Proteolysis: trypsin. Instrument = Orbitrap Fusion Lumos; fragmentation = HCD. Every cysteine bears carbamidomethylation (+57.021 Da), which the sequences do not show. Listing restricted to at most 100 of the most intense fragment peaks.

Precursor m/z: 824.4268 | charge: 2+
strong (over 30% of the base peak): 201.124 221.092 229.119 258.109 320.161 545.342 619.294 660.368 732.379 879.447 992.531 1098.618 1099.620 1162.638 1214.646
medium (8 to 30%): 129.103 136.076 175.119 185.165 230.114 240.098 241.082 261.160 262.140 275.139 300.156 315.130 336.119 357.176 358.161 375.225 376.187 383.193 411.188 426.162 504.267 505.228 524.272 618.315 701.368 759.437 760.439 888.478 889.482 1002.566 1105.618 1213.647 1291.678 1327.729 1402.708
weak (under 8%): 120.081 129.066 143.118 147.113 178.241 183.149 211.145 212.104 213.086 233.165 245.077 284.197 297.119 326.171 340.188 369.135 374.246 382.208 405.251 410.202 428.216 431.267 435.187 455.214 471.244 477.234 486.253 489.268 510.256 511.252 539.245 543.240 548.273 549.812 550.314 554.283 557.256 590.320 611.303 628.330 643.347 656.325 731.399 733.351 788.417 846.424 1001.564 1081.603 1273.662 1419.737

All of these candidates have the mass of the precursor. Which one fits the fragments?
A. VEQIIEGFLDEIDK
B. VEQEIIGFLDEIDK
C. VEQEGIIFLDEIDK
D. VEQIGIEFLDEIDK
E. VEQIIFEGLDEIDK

(C)
Matching the b and y ions to the spectrum gives 11 for A, 12 for B, 16 for C, 11 for D and 10 for E.

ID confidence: confident, 99%
Marked peaks:
- y1+, 147.113
- y2+, 262.140
- y3+, 375.225
- y4+, 504.267
- y5+, 619.294
- y6+, 732.379
- y7+, 879.447
- y8+, 992.531
- y9+, 1105.618
- y10+, 1162.638
- y11+, 1291.678
- y12+, 1419.737
- b2+, 229.119
- b3+, 357.176
- b5+, 543.240
- b6+, 656.325
- y1-H2O+, 129.103
- y4-H2O+, 486.253
- y11-H2O+, 1273.662
- y12-NH3+, 1402.708
- y12-H2O++, 701.368
- a2+, 201.124
- a6+, 628.330
- internal GII, 284.197
- internal QEG-H2O, 297.119
- internal EGI, 300.156
- internal QEG, 315.130
- internal LDE, 358.161
- internal IIF, 374.246
- internal FLD, 376.187
- internal QEGI, 428.216
- internal GIIF, 431.267
- internal LDEI, 471.244
- internal IFLD, 489.268
- internal FLDE, 505.228
- Imm-F, 120.081